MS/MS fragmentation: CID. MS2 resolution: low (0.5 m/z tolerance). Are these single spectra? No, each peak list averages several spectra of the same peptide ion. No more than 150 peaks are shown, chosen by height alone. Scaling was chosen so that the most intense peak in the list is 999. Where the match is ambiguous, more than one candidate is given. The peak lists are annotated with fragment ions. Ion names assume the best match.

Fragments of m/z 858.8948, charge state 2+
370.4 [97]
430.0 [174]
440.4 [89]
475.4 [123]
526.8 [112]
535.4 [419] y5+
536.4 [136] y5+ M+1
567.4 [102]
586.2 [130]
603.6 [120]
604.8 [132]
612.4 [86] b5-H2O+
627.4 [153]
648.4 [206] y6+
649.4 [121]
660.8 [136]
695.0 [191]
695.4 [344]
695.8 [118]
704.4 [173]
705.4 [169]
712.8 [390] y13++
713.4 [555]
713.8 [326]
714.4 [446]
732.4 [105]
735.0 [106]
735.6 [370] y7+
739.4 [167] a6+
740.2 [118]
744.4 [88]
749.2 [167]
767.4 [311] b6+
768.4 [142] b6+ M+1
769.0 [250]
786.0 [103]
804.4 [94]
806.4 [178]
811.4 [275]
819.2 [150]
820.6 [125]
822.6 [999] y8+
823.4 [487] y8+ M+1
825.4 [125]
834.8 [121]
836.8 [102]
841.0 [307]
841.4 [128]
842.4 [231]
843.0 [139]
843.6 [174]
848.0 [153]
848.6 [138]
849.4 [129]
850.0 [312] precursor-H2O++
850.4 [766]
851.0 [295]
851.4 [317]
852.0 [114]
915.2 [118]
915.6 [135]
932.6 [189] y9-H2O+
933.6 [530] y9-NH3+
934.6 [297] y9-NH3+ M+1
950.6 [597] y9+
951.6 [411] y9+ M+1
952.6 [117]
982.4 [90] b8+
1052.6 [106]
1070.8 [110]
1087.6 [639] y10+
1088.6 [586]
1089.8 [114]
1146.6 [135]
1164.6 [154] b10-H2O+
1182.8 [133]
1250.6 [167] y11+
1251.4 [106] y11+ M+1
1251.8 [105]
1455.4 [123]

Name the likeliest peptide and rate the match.
YESSYHQSSLSSVSR (confidence 0.99)